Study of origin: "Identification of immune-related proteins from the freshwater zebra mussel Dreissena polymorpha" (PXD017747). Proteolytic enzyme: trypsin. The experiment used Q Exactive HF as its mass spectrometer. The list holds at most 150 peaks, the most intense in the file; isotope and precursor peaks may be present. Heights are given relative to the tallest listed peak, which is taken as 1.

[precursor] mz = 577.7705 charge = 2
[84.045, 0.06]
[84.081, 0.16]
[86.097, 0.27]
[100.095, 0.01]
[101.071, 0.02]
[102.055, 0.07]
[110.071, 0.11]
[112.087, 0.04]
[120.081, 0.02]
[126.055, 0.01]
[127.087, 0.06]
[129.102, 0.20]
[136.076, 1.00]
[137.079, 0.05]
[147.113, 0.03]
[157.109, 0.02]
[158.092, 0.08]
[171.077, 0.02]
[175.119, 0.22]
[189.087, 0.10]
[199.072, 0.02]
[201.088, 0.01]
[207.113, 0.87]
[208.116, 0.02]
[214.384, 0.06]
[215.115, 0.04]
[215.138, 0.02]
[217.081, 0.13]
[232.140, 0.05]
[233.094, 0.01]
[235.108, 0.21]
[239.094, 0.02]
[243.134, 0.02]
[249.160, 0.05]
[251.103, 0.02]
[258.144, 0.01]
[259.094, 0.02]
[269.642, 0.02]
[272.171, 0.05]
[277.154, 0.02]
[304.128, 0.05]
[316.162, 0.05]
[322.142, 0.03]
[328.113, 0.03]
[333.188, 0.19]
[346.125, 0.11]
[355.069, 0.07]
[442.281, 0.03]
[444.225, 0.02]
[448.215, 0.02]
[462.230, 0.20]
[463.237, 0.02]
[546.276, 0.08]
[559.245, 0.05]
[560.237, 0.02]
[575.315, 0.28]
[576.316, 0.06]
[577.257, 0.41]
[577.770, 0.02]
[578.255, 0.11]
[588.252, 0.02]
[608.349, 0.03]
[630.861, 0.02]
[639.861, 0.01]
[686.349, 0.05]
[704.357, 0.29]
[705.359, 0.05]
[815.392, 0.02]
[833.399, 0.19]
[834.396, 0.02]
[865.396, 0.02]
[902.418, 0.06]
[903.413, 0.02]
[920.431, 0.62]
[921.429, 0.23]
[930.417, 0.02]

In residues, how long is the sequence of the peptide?
Residue count: 10.

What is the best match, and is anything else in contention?
* AYSEEIETGR: 0.99

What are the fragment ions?
* 136.08 = imm. Y
* 207.11 = a2
* 920.43 = y8
* 704.36 = y6
* 575.32 = y5
* 86.10 = imm. L/I
* 921.43 = y8 13C
* 175.12 = y1
* 235.11 = b2
* 462.23 = y4
* 333.19 = y3
* 833.40 = y7
* 217.08 = internal SE
* 346.13 = internal SEE
* 189.09 = internal SE-CO
* 158.09 = y1-NH3
* 102.06 = imm. E
* 84.05 = imm. E-H2O
* 902.42 = y8-H2O
* 576.32 = y5 13C
* 137.08 = imm. Y 13C
* 304.13 = b3-H2O
* 232.14 = y2
* 686.35 = y6-H2O
* 705.36 = y6 13C
* 316.16 = y3-NH3
* 112.09 = imm. R-NH3
* 215.12 = y2-NH3
* 328.11 = internal SEE-H2O
* 322.14 = b3
* 208.12 = a2 13C
* 463.24 = y4 13C
* 815.39 = y7-H2O
* 251.10 = internal YS
* 199.07 = internal SE-H2O
* 215.14 = internal EI-CO
* 259.09 = internal EE
* 577.77 = prec^2
* 243.13 = internal EI
* 157.11 = y1-H2O
* 834.40 = y7 13C
* 444.23 = y4-H2O
* 233.09 = internal YS-H2O

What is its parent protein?
Cytochrome c oxidase subunit 4 (DPMN_175870, A0A9D4E7E2), residues 169 to 178.